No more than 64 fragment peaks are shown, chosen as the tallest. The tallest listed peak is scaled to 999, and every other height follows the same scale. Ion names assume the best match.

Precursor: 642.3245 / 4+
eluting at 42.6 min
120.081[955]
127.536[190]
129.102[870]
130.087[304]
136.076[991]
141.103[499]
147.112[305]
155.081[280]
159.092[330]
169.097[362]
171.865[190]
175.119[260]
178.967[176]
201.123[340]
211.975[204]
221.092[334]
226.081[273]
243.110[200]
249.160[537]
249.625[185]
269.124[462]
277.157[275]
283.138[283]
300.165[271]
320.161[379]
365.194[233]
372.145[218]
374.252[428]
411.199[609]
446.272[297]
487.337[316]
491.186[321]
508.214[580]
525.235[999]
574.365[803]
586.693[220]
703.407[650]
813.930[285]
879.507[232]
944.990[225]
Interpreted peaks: 147.112 is y1 +K, 374.252 is y3 +AR, 487.337 is y4 +I, 574.365 is y5 +S, 703.407 is y6 +E, 813.930 is y14^2+, 169.097 is b2 +PA, 283.138 is b3 +N, 411.199 is b4 +Q, 525.235 is b5 +N, 129.102 is y1-H2O, 130.087 is y1-NH3, 508.214 is b5-NH3, 141.103 is a2, 155.081 is int PG, 201.123 is int SI, 243.110 is int NQ, 269.124 is int NPG, 120.081 is Imm-F
Candidate: PANQNPGNFANRPQEEVESIARK
P(correct): 0.90
PTMs: none
Calculated monoisotopic mass: 2565.2684 Da
Matched intensity: 60%
Source protein: Conidiation-specific protein (Con-10), putative (AFUA_6G03210, Q4WD20)
Protein positions: 2-24
Order not shown by the fragments: P1-A2, P6-F9, A10-V17, A21-R22

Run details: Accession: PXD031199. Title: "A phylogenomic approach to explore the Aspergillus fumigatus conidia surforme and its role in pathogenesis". Sample conditions: material: conidial surface peptides (trypsin shaving); medium: potato dextrose agar. Protein cleavage by trypsin. The spectra were recorded on Q Exactive HF.